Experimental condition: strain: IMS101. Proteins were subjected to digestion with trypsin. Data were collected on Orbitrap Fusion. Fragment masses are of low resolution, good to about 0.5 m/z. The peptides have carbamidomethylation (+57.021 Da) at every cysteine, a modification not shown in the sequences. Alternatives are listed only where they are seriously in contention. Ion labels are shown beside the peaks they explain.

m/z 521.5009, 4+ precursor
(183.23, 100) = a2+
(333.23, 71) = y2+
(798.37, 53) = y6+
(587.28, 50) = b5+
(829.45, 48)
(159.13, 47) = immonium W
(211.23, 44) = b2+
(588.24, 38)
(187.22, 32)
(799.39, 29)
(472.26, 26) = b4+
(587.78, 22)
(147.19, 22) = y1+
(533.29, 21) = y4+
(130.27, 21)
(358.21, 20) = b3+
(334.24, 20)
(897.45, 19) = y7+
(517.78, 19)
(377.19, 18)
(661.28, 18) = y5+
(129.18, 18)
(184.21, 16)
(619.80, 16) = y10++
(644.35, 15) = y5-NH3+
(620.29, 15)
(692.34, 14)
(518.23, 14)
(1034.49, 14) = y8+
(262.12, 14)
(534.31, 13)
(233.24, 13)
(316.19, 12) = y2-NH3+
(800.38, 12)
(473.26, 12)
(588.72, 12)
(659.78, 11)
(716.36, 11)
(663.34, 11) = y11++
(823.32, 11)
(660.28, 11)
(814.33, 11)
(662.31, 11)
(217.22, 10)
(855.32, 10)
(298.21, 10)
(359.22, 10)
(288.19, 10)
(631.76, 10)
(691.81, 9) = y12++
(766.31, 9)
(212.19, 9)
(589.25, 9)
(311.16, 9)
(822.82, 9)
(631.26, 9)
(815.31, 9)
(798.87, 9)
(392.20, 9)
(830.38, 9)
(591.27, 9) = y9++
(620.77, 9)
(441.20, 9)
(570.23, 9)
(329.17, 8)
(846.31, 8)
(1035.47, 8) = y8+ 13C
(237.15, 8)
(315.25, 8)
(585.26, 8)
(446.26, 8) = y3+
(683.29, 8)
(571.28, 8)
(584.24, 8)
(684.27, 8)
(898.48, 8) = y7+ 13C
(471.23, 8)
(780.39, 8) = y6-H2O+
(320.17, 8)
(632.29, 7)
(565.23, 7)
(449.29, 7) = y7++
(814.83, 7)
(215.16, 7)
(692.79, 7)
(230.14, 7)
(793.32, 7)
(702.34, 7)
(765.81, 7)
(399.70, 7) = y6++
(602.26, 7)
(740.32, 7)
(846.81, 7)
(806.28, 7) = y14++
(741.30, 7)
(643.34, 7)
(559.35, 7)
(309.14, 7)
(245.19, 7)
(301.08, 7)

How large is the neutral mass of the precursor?
Neutral mass = 4 × (m/z − 1.00728) = 2081.974 Da.

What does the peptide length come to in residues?
It has 18 residues.

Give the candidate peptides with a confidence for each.
#1 PIFNDNGSGM[+15.9949]HVHQSIWK | high

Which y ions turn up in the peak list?
y1, y2, y3, y4, y5, y6, y7, y8, y9, y10, y11, y12 and y14.

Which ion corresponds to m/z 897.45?
You are looking at y7+ at m/z 897.45, which corresponds to the last 7 residues (VHQSIWK), charge 1+.